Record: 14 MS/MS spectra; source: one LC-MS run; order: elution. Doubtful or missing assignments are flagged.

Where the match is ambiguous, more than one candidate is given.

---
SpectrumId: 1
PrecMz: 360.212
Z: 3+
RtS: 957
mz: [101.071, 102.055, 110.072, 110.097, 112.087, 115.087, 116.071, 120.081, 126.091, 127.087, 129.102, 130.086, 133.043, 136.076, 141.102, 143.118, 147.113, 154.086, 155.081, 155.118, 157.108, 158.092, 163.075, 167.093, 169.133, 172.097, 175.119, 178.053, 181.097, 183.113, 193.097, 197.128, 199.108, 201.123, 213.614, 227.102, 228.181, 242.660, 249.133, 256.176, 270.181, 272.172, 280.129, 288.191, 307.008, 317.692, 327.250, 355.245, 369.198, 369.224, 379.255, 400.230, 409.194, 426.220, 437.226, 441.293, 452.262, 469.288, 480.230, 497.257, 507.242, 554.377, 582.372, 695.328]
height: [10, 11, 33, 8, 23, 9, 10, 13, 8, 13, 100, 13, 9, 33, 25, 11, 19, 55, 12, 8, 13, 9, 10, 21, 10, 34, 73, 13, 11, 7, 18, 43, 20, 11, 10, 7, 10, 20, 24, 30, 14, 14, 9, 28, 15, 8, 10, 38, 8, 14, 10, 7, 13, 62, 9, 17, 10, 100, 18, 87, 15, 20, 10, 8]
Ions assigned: 175.119 y1; 369.198 y2; 426.220 y3; 213.614 y3²⁺; 497.257 y4; 249.133 y4²⁺; 256.176 b2; 355.245 b3; 469.288 b4; 582.372 b5; 157.108 y1-H2O; 158.092 y1-NH3; 409.194 y3-NH3; 480.230 y4-NH3; 120.081 b2-NH3²⁺; 452.262 b4-NH3; 228.181 a2; 327.250 a3; 441.293 a4; 554.377 a5; 110.072 imm. H; 112.087 imm. R-NH3
Interpretation: RVVNIAGH[Carbamidomethyl]R (90%)
Formula: C45H79N19O12
Observed mass: 1077.614 Da

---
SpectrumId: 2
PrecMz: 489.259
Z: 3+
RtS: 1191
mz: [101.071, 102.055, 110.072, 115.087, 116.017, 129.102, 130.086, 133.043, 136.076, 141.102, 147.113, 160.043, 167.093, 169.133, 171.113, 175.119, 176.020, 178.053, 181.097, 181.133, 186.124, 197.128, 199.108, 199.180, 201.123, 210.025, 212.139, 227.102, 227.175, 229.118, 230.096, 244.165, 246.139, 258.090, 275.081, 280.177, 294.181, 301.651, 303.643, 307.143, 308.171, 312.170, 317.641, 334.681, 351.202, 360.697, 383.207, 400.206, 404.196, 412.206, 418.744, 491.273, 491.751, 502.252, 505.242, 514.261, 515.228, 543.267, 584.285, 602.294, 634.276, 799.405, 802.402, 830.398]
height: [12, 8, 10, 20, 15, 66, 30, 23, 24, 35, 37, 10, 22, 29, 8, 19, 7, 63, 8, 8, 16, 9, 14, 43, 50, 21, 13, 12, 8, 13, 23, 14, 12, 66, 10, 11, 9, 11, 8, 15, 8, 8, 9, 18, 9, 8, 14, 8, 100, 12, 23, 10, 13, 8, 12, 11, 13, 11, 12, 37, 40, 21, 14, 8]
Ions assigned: 147.113 y1; 307.143 y2; 404.196 y3; 505.242 y4; 602.294 y5; 301.651 y5²⁺; 186.124 b1; 334.681 b5²⁺; 383.207 b6²⁺; 129.102 y1-H2O; 130.086 y1-NH3; 584.285 y5-H2O; 294.181 internal PPV; 133.043 imm. C(cam)
Interpretation: [Carbamidomethyl]-KKPC[Carbamidomethyl]PPVPTPC[Carbamidomethyl]K (55%) / K[Carbamidomethyl]KPC[Carbamidomethyl]PPVPTPC[Carbamidomethyl]K (15%) / other (30%)
Observed mass: 1464.755 Da

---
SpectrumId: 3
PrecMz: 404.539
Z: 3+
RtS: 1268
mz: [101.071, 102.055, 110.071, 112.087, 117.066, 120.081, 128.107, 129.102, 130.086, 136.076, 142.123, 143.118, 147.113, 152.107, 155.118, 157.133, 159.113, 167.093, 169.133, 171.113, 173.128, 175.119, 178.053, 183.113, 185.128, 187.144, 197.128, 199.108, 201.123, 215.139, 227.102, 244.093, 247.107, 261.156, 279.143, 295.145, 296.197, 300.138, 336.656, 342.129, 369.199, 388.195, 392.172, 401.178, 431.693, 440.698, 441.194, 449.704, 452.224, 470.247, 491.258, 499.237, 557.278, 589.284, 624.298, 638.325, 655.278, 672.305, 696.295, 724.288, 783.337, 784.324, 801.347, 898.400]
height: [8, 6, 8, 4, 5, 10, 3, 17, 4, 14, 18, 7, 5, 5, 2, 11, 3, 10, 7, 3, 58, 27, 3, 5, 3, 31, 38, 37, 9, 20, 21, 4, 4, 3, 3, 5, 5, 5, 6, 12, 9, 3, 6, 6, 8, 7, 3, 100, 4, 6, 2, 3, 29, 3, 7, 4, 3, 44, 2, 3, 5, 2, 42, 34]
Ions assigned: 175.119 y1; 369.199 y2; 470.247 y3; 557.278 y4; 279.143 y4²⁺; 672.305 y5; 336.656 y5²⁺; 801.347 y6; 401.178 y6²⁺; 898.400 y7; 449.704 y7²⁺; 300.138 y7³⁺; 499.237 y8²⁺; 215.139 b2; 655.278 y5-NH3; 783.337 y6-H2O; 784.324 y6-NH3; 392.172 y6-H2O²⁺; 440.698 y7-H2O²⁺; 441.194 y7-NH3²⁺; 197.128 b2-H2O; 296.197 b3-H2O; 187.144 a2; 173.128 internal TV-CO; 183.113 internal TV-H2O; 199.108 internal PE-CO; 201.123 internal TV; 227.102 internal PE; 342.129 internal PED; 724.288 internal PEDSTH[Carbamidomethyl]; 102.055 imm. E; 110.071 imm. H; 112.087 imm. R-NH3
Interpretation: ITVPEDSTH[Carbamidomethyl]R (90%)
Formula: C50H82N16O19
Observed mass: 1210.595 Da

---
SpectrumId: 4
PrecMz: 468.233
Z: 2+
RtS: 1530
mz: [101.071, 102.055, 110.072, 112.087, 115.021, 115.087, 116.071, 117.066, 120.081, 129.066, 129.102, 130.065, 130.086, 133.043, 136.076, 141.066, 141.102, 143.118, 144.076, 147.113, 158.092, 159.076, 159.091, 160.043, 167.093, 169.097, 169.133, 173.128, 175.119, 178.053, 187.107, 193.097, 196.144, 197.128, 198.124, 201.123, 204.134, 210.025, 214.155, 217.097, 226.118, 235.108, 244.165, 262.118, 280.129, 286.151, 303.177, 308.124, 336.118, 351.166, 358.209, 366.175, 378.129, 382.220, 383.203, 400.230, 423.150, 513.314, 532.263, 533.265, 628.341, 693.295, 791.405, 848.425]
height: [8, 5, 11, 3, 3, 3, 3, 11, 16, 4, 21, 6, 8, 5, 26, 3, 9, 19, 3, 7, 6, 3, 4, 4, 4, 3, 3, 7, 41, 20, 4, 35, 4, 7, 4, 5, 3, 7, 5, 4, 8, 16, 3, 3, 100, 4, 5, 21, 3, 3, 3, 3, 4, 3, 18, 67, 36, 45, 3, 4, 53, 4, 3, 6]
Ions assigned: 175.119 y1; 303.177 y2; 400.230 y3; 513.314 y4; 628.341 y5; 791.405 y6; 308.124 b2; 423.150 b3; 158.092 y1-NH3; 286.151 y2-NH3; 382.220 y3-H2O; 383.203 y3-NH3; 117.066 a1; 280.129 a2; 198.124 internal PQ-CO; 226.118 internal PQ; 101.071 imm. Q; 112.087 imm. R-NH3; 136.076 imm. Y
Interpretation: [Carbamidomethyl]-SYDLPQR (70%) / other (30%)
Observed mass: 934.451 Da

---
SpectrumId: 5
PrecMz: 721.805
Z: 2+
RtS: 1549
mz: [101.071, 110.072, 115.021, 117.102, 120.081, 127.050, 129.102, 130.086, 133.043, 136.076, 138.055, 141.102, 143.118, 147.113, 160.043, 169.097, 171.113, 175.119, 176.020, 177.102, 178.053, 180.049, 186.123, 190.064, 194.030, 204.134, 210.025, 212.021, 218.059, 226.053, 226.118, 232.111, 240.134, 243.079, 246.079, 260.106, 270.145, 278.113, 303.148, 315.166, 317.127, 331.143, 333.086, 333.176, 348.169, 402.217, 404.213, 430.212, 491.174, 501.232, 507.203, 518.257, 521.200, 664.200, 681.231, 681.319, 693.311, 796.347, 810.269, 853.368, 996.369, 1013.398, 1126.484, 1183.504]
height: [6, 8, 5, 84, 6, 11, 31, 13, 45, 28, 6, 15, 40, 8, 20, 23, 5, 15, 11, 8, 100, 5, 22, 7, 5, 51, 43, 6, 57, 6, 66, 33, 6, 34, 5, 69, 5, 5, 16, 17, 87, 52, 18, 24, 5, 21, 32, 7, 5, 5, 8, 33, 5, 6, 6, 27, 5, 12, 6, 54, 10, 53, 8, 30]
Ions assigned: 147.113 y1; 333.176 y2; 404.213 y3; 518.257 y4; 681.319 y5; 796.347 y6; 853.368 y7; 1013.398 y8; 507.203 y8²⁺; 1126.484 y9; 1183.504 y10; 260.106 b2; 317.127 b3; 430.212 b4; 129.102 y1-H2O; 130.086 y1-NH3; 315.166 y2-H2O; 501.232 y4-NH3; 996.369 y8-NH3; 232.111 a2; 402.217 a4; 331.143 internal C[Carbamidomethyl]GL; 333.086 internal C[Carbamidomethyl]GD; 491.174 internal C[Carbamidomethyl]GLC[Carbamidomethyl]; 133.043 imm. C(cam); 136.076 imm. Y
Interpretation: VC[Carbamidomethyl]GLC[Carbamidomethyl]GDYNAE[Carbamidomethyl]K (70%) / other (30%)
Observed mass: 1441.595 Da

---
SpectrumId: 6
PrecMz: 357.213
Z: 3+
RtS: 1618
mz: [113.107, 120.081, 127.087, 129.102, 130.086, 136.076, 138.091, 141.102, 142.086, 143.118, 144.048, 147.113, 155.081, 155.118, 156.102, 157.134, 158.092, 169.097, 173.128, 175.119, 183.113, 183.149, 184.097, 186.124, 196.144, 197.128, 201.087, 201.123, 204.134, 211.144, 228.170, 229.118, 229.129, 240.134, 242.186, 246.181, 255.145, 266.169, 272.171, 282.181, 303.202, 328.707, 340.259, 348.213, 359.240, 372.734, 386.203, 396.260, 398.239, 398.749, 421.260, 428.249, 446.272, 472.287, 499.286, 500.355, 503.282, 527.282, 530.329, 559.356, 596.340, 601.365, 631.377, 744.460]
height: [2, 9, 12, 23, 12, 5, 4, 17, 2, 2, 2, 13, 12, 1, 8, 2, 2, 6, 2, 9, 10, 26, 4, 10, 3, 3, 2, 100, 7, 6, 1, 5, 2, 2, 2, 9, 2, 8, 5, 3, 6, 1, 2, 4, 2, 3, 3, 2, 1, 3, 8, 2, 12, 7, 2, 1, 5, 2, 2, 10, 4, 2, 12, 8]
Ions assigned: 147.113 y1; 246.181 y2; 503.282 y4; 631.377 y5; 744.460 y6; 372.734 y6²⁺; 421.260 y7²⁺; 229.118 b2; 129.102 y1-H2O; 130.086 y1-NH3; 228.170 y2-H2O; 201.123 a2; 386.203 internal KAE[Carbamidomethyl]; 499.286 internal LKAE[Carbamidomethyl]; 596.340 internal PLKAE[Carbamidomethyl]
Interpretation: DLPLKAE[Carbamidomethyl]VK (60%) / DLPLK[Carbamidomethyl]AEVK (10%) / other (30%)
Observed mass: 1068.617 Da

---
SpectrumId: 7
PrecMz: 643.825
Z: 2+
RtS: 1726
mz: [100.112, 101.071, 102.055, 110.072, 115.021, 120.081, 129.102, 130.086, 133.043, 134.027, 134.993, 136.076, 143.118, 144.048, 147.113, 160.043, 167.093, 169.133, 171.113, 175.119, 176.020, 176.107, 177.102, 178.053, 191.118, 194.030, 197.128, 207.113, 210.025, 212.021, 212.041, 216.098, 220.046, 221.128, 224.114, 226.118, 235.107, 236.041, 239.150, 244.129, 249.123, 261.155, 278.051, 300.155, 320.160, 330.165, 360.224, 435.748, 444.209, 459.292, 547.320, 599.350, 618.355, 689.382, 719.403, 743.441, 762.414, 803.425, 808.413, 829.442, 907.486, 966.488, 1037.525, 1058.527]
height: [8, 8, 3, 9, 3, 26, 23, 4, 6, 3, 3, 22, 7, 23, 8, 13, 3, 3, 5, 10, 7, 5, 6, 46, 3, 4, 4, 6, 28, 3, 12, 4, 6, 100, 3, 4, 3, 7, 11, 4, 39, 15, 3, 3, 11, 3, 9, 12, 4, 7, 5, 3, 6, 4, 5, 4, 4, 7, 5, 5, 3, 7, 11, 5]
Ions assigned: 147.113 y1; 261.155 y2; 360.224 y3; 459.292 y4; 689.382 y6; 803.425 y7; 966.488 y8; 1037.525 y9; 249.123 b2; 320.160 b3; 129.102 y1-H2O; 130.086 y1-NH3; 244.129 y2-NH3; 221.128 a2; 207.113 internal AY-CO; 216.098 internal NT; 235.107 internal AY; 330.165 internal TEV; 444.209 internal NTEV; 102.055 imm. E; 120.081 imm. F; 136.076 imm. Y
Interpretation: TFAYNTEVVNK selected as M+1 (99%)
Formula: C58H88N14O19
Observed mass: 1285.635 Da (M+1 peak)

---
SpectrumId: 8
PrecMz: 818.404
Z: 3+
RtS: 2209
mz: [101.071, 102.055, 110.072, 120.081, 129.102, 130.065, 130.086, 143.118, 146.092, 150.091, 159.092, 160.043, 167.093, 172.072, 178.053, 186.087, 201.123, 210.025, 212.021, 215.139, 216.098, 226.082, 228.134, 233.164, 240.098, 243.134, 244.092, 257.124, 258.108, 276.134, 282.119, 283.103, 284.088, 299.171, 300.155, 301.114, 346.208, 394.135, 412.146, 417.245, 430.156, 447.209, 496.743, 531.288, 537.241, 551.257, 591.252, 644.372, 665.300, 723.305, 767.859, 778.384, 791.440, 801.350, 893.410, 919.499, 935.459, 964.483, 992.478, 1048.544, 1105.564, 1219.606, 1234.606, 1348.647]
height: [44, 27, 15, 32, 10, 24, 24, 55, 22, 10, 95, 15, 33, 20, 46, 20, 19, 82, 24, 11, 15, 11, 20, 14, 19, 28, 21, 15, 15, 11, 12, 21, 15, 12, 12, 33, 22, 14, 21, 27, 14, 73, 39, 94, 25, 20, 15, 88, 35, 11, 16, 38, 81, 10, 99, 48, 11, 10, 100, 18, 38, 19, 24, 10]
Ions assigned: 935.459 y8; 1048.544 y9; 1234.606 y11; 201.123 b2; 1219.606 b11; 129.102 y1-H2O; 130.086 y1-NH3; 102.055 imm. E
Interpretation: LSLSGC[Carbamidomethyl]SK[Carbamidomethyl]ITDDAIDAIGERM[Oxidation]K (10%) / LSLSGC[Carbamidomethyl]SKITDDAIDAIGE[Carbamidomethyl]RM[Oxidation]K (10%) / LSLSGC[Carbamidomethyl]SKITDDAID[Carbamidomethyl]AIGERM[Oxidation]K (5%) / LSLSGC[Carbamidomethyl]SKITD[Carbamidomethyl]DAIDAIGERM[Oxidation]K (5%) / other (70%)
Observed mass: 2452.190 Da

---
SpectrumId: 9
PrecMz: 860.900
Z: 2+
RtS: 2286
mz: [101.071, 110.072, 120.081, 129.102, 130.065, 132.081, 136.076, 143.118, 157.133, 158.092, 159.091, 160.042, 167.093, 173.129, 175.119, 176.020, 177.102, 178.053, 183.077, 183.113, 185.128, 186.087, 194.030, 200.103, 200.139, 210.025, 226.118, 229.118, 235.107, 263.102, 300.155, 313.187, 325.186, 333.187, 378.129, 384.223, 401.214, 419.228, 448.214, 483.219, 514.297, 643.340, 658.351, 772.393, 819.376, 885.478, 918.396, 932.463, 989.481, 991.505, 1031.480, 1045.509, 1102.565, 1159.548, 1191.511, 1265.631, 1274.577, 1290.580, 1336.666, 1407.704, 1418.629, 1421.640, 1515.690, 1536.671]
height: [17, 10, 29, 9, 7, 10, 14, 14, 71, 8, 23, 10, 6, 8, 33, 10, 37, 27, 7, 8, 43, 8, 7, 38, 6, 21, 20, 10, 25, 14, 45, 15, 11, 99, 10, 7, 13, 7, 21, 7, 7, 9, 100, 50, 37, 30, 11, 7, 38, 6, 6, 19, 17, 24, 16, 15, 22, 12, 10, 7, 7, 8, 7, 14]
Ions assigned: 175.119 y1; 333.187 y3; 448.214 y4; 658.351 y6; 772.393 y7; 885.478 y8; 1045.509 y9; 1159.548 y10; 1274.577 y11; 1421.640 y12; 1536.671 y13; 185.128 b2; 300.155 b3; 158.092 y1-NH3; 157.133 a2; 229.118 internal ID; 235.107 internal DF-CO; 263.102 internal DF; 325.186 internal LNP; 378.129 internal DFN[Deamidated]; 120.081 imm. F
Interpretation: AIDFN[Deamidated]NC[Carbamidomethyl]LNPIDGTR (98%)
Formula: C72H113N21O26S
Observed mass: 1719.785 Da

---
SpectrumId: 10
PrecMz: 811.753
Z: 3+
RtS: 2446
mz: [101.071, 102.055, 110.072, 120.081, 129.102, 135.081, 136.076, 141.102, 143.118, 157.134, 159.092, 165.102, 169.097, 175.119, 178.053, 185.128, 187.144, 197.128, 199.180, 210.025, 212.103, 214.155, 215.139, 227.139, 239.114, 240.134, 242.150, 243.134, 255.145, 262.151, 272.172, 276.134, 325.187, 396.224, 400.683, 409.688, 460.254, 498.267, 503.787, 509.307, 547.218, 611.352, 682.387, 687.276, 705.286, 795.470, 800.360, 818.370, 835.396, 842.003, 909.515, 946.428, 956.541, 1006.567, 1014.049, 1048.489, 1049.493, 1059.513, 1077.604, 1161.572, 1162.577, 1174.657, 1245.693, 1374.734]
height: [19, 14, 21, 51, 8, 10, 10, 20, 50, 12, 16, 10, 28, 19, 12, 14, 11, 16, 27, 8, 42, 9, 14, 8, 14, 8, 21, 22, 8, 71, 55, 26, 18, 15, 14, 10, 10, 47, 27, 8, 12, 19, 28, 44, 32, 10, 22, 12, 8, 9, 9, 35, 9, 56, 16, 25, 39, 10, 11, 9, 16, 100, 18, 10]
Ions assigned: 175.119 y1; 272.172 y2; 498.267 y4; 611.352 y5; 682.387 y6; 795.470 y7; 909.515 y8; 1006.567 y9; 503.787 y9²⁺; 1077.604 y10; 1174.657 y11; 1245.693 y12; 1374.734 y13; 215.139 b2; 547.218 b4; 705.286 b6; 818.370 b7; 946.428 b8; 1059.513 b9; 255.145 y2-NH3; 197.128 b2-H2O; 687.276 b6-H2O; 800.360 b7-H2O; 187.144 a2; 141.102 internal AP-CO; 157.134 internal LA-CO; 169.097 internal AP; 185.128 internal LA; 212.103 internal PN; 214.155 internal LQ-CO; 240.134 internal APA; 242.150 internal LQ; 243.134 internal IE; 325.187 internal PNL; 396.224 internal APNL; 509.307 internal PNLAL; 101.071 imm. Q; 102.055 imm. E
Interpretation: LTD[Carbamidomethyl]C[Carbamidomethyl]GTLQIEAPAPNLALPEPR (60%) / [Carbamidomethyl]-LTDC[Carbamidomethyl]GTLQIEAPAPNLALPEPR (10%) / other (30%)
Observed mass: 2432.237 Da

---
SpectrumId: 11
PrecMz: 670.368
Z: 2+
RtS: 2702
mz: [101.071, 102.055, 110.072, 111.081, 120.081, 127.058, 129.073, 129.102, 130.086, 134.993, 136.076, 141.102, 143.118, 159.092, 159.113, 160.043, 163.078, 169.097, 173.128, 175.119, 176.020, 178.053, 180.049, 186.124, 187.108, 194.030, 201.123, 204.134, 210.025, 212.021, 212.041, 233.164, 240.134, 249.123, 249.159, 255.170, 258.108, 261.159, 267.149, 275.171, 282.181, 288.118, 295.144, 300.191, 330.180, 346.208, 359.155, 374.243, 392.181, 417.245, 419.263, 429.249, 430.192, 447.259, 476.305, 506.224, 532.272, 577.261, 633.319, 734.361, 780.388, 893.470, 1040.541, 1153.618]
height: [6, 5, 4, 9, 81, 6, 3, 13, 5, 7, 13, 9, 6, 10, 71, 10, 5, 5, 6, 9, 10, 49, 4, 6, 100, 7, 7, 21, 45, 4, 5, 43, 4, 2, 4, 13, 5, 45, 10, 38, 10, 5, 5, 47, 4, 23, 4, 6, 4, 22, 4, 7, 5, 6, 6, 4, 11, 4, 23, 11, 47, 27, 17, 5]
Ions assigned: no ion series assigned
Interpretation: no reliable match
Observed mass: 1338.721 Da

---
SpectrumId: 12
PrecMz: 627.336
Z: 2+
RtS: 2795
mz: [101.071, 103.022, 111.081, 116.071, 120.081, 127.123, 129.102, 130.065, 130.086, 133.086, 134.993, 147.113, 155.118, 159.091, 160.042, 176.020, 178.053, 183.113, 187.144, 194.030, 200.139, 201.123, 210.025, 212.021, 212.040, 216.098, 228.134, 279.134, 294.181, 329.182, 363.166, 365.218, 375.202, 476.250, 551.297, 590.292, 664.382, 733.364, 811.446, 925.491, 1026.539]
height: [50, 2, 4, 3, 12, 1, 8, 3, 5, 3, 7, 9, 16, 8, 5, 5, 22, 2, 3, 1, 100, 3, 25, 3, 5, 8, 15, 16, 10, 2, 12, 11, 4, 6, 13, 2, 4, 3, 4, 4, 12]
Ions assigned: 147.113 y1; 294.181 y2; 365.218 y3; 551.297 y4; 664.382 y5; 811.446 y6; 925.491 y7; 1026.539 y8; 228.134 b2; 329.182 b3; 590.292 b5; 129.102 y1-H2O; 130.086 y1-NH3; 101.071 a1; 200.139 a2; 183.113 internal VT-H2O; 201.123 internal VT; 216.098 internal TN; 363.166 internal TNF; 375.202 internal NFL; 476.250 internal TNFL; 120.081 imm. F; 159.091 imm. W
Interpretation: [Carbamidomethyl]-AVTNFLWAFK (70%) / other (30%)
Observed mass: 1252.657 Da

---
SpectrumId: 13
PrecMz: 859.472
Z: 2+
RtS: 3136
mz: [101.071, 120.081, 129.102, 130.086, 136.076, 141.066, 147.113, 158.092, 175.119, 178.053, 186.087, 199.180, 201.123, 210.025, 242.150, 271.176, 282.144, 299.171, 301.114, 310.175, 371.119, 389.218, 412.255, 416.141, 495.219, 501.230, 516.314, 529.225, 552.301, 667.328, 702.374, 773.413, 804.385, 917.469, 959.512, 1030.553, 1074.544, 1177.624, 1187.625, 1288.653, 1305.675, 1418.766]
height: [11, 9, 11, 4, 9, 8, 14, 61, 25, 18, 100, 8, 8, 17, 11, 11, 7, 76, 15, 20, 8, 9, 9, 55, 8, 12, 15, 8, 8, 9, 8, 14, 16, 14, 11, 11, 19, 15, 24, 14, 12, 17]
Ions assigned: 147.113 y1; 310.175 y2; 552.301 y4; 667.328 y5; 804.385 y6; 917.469 y7; 1030.553 y8; 1177.624 y9; 1305.675 y10; 1418.766 y11; 186.087 b2; 299.171 b3; 412.255 b4; 129.102 y1-H2O; 130.086 y1-NH3; 1288.653 y10-NH3; 282.144 b3-NH3; 158.092 a2; 271.176 a3; 242.150 internal LQ; 389.218 internal LQF; 495.219 internal HDLE; 101.071 imm. Q; 120.081 imm. F; 136.076 imm. Y
Interpretation: NAILQFLLHDLEYK selected as M+1 (99%)
Formula: C81H125N19O22
Observed mass: 1716.929 Da (M+1 peak)

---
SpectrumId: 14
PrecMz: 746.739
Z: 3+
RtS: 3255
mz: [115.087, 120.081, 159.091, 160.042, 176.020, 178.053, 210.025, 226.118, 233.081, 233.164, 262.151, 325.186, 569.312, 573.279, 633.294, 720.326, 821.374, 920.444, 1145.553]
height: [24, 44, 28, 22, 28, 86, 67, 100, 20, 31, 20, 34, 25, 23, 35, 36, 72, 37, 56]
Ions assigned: 262.151 y2; 633.294 y7; 720.326 y8; 821.374 y9; 920.444 y10; 1145.553 y12; 573.279 y12²⁺; 233.164 a2; 226.118 internal PQ; 325.186 internal VPQ; 120.081 imm. F
Interpretation: LFFGTLLSLVPQVTSGGAGESR selected as M+2 (90%)
Formula: C101H162N26O31
Observed mass: 2237.195 Da (M+2 peak)

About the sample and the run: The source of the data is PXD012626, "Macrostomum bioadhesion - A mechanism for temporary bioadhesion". Derived from Macrostomum lignano. The sample: strain: DV1; material: adhesive footprints. Digestion: trypsin. Precursors were fragmented using HCD; instrument: Q Exactive.